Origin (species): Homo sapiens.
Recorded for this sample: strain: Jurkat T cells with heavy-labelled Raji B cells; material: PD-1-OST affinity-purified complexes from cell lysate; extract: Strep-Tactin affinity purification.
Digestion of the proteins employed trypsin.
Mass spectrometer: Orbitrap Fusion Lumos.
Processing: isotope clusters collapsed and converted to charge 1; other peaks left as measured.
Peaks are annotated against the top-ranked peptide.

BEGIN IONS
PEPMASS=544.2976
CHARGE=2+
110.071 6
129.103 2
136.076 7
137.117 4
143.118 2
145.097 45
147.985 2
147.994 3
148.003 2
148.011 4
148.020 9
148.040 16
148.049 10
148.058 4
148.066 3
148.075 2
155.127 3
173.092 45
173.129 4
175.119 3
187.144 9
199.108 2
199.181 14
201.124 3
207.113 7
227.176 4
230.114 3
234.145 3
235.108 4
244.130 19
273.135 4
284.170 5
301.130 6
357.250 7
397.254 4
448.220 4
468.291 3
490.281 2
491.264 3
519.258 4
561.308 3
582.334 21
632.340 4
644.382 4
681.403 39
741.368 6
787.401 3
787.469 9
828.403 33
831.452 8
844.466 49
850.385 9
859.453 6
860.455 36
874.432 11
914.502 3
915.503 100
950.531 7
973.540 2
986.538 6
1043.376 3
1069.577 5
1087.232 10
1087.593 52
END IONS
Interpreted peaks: 155.127 (y1 +K(+8.01)), 284.170 (y2 +E), 397.254 (y3 +I), 468.291 (y4 +A), 582.334 (y5 +N), 681.403 (y6 +V), 844.466 (y7 +Y), 915.503 (y8 +A), 986.538 (y9 +A), 173.092 (b2 +TA), 244.130 (b3 +A), 137.117 (y1-H2O), 787.401 (b8-NH3), 145.097 (a2), 1087.593 (prec), 207.113 (internal-AY-CO), 235.108 (internal-AY), 448.220 (internal-AYVN), 136.076 (imm Y)
Matches:
1. TAAYVNAIEK(+8.01) [0.99]
Modifications: a heavy SILAC label on K10; Monoisotopic mass: 1086.5801 Da; Precursor error: +0.5 ppm; Neutral mass: 1086.581 Da; Order taken from the database: none